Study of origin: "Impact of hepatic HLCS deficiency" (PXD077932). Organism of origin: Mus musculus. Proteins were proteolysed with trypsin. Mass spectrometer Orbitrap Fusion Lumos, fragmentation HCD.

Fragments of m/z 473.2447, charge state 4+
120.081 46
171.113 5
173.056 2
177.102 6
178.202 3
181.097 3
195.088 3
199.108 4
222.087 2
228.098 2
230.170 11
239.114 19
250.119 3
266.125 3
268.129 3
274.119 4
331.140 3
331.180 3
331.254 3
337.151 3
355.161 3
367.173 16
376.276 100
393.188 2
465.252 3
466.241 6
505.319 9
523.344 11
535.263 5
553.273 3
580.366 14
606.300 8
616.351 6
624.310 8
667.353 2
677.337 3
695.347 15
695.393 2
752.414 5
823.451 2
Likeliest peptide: THQVSAAPTSSAGDGFK[TMT6plex]
Chance of being right: 99%
Mods: a TMT 6/10/11-plex tag on K17
Formula: C78[13C]4H129N22[15N]O28
Calculated monoisotopic mass: 1888.9482 Da
Error: +0.8 ppm
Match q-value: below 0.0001
From protein: Sterol carrier protein 2 (Scp2, P32020)
Organism: Mus musculus
Identified fragments: 376.276 is y1, 523.344 is y2, 580.366 is y3, 695.393 is y4, 752.414 is y5, 823.451 is y6, 239.114 is b2, 367.173 is b3, 466.241 is b4, 553.273 is b5, 624.310 is b6, 695.347 is b7, 535.263 is b5-H2O, 606.300 is b6-H2O, 677.337 is b7-H2O, 667.353 is a7, 171.113 is internal PT-CO, 173.056 is internal GD, 181.097 is internal PT-H2O, 199.108 is internal PT, 266.125 is internal HQ, 120.081 is immonium F, 230.170 is cleaved tag